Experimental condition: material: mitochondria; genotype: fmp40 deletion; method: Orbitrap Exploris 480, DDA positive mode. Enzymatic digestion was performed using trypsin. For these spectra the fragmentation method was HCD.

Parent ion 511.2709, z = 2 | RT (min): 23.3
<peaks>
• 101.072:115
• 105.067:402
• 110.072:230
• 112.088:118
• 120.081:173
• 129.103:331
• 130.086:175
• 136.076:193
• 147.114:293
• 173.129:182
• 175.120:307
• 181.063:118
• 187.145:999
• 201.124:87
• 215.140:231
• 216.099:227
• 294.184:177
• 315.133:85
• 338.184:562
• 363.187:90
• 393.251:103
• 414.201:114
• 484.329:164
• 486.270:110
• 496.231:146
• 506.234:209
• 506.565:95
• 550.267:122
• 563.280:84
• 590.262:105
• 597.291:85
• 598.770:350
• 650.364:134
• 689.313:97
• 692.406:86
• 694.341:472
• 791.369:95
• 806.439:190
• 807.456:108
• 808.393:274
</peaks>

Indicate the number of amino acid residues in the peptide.
Residues: 9.

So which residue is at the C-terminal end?
K, that is, lysine.

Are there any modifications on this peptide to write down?
Nope.

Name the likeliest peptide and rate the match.
1. SQNAEVVFK (almost certain, 99%)

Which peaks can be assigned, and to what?
101.07 = Q immonium, 120.08 = F immonium, 129.10 = y1-H2O, 130.09 = y1-NH3, 147.11 = y1, 216.10 = b2, 294.18 = y2, 315.13 = NAE internal, 338.18 = y6-NH3++, 393.25 = y3, 414.20 = NAEV internal, 692.41 = y6, 806.44 = y7
Probable second peptide in the scan: TLNPSFSEK, 2+, precursor 511.76. Ions: 215.14 = b2, 363.19 = y3, 597.29 = y5, 694.34 = y6, 808.39 = y7